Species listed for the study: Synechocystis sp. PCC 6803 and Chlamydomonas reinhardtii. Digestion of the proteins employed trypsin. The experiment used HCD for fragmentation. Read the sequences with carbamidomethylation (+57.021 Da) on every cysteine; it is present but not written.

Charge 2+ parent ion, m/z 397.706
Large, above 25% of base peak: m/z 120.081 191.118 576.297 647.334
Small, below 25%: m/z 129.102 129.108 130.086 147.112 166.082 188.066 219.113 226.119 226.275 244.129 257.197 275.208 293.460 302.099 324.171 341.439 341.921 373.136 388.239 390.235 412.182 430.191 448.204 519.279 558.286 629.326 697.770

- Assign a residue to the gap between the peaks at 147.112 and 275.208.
  Peak-to-peak difference 128.096; matches lysine (K), residue mass 128.095.

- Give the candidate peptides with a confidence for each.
  FAGEDKK, probability 99%

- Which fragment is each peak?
  imm(F) at 120.081; y(6) at 647.334; y(5) at 576.297; a(2) at 191.118; y(1)-H2O at 129.102; y(2) at 275.208; b(2) at 219.113; int. DK at 244.129; y(3) at 390.235; y(1) at 147.112; y(2)-H2O at 257.197; int. AGED at 373.136; y(6)(2+) at 324.171; y(5)-H2O at 558.286; y(1)-NH3 at 130.086; int. GEDK at 430.191; int. GED at 302.099; y(6)-H2O at 629.326; y(4) at 519.279